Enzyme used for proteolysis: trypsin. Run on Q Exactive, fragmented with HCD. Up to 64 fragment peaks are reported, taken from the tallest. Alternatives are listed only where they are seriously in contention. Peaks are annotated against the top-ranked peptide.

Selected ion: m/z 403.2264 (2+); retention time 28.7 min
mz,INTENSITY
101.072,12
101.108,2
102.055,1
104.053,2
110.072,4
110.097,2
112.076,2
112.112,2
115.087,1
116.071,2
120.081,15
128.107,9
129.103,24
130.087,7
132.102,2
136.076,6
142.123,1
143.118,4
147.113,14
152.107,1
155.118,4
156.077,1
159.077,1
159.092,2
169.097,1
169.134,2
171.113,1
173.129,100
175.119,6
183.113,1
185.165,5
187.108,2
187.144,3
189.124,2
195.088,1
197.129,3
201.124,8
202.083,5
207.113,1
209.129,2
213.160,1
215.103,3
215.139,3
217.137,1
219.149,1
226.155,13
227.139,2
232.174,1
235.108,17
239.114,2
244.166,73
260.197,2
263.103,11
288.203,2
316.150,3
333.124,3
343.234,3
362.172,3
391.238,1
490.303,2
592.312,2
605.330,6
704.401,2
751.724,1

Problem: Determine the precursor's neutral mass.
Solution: A neutral mass of 804.438 Da follows from (m/z − 1.00728) × 2.

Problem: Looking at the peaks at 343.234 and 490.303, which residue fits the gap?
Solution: That is a gap of 147.069, so it matches phenylalanine (F) (residue mass 147.068).

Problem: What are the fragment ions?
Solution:
y(1) +K	147.113
y(2) +P	244.166
y(3) +V	343.234
y(4) +F	490.303
y(5) +D	605.330
y(6) +V	704.401
b(2) +TV	201.124
b(3) +D	316.150
y(1)-H2O	129.103
y(1)-NH3	130.087
y(2)-H2O	226.155
y(2)-NH3	227.139
b(2)-H2O	183.113
a(2)	173.129
VP-CO internal	169.134
VD-CO internal	187.108
VP internal	197.129
VD internal	215.103
DF-CO internal	235.108
DF internal	263.103
VDF internal	362.172
Imm-K	101.108
Imm-F	120.081

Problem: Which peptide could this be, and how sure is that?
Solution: TVDFVPK, probability 99%